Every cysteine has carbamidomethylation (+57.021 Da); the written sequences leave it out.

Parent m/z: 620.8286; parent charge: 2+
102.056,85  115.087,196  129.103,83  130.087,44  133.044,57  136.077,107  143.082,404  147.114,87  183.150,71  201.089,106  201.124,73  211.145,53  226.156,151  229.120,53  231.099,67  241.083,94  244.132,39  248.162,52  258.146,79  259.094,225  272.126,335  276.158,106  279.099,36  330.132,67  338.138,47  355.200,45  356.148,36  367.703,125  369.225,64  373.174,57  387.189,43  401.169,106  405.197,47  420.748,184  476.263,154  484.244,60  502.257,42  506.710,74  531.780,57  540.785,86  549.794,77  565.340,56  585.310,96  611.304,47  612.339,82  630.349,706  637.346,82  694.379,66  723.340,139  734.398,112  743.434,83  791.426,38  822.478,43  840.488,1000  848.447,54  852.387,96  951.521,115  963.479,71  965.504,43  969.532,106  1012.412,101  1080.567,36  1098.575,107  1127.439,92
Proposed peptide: AAEEPLPKEEK
Confidence: firm
Mods: none
Molecular formula: C54H89N13O20
Monoisotopic mass: 1239.6347 Da
Precursor mass error: +6.4 ppm
Explained intensity: 79%
Cleavages seen: 9 of 10
Peak annotations:
102.06	immonium E
115.09	a2
129.10	y1-H2O
130.09	y1-NH3
143.08	b2
147.11	y1
183.15	internal PL-CO
201.09	internal AE
211.15	internal PL
226.16	internal PK
231.10	internal EE-CO
241.08	internal EE-H2O
244.13	a3
258.15	y2-H2O
259.09	internal EE
272.13	b3
276.16	y2
330.13	internal AEE
338.14	internal EEP-H2O
355.20	internal PKE
356.15	internal EEP
373.17	a4
387.19	y3-H2O
401.17	b4
405.20	y3
420.75	y7²⁺
476.26	y8-H2O²⁺
484.24	internal PKEE
540.79	y9-H2O²⁺
549.79	y9²⁺
565.34	internal PLPKE
585.31	y10²⁺
611.30	b6
612.34	y5-H2O
630.35	y5
694.38	internal PLPKEE
743.43	y6
822.48	y7-H2O
840.49	y7
951.52	y8-H2O
965.50	b9
969.53	y8
1080.57	y9-H2O
1098.58	y9

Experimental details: Recorded for this sample: run type: standard; material: synthetic tryptic peptide pool. For these measurements the instrument was Orbitrap Fusion ETD and fragmentation was done by HCD. The sample consists of synthetic peptides.